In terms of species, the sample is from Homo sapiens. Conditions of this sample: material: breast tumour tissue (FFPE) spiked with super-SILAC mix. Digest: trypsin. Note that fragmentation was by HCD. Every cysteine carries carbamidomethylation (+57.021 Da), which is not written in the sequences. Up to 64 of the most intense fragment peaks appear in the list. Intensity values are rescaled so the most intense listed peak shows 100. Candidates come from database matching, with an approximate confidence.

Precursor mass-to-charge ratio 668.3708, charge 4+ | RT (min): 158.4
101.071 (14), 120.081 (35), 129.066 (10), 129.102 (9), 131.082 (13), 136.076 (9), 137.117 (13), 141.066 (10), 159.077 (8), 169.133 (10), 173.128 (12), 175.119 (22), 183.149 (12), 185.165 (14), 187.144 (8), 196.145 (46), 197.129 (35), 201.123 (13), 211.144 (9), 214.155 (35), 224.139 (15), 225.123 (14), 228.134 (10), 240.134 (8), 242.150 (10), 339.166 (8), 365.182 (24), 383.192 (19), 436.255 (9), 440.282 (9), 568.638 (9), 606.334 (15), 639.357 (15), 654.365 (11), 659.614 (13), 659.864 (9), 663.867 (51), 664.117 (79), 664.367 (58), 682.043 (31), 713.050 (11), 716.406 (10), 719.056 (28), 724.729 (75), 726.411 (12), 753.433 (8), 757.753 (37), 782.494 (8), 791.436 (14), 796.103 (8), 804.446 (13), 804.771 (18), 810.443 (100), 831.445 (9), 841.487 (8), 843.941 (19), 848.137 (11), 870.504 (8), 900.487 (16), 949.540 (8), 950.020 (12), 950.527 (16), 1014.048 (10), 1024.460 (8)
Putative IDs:
* QLGTVQQVISERVTQLTREELSR [0.90]
Modified residues: none; Elemental formula: C112H196N36O39; Backbone bonds with an ion: 10 of 22; Protein match: Collagen alpha-3(VI) chain (COL6A3, P12111); Precursor neutral mass: 2669.454 Da; Stretches of unproven order: S10-S22
Fragment annotation: 101.071 a1; 131.082 internal GT-CO; 141.066 internal GT-H2O; 159.077 internal GT; 173.128 internal TV-CO; 175.119 y1; 201.123 internal TV; 214.155 a2; 224.139 b2-H2O; 225.123 b2-NH3; 228.134 internal VQ; 242.150 b2; 383.192 b4-NH3; 568.638 y14³⁺; 606.334 y15³⁺; 639.357 y16³⁺; 663.867 prec-H2O⁴⁺; 664.117 prec-NH3⁴⁺; 664.367 prec-NH3⁴⁺ M+1; 682.043 y17³⁺; 724.729 y18³⁺; 757.753 y19³⁺; 791.436 y20³⁺; 810.443 y21³⁺; 843.941 y14-NH3²⁺; 848.137 y22³⁺; 900.487 y15-NH3²⁺; 949.540 b9-H2O; 950.020 y16-NH3²⁺; 950.527 b9-NH3; 1014.048 y17-NH3²⁺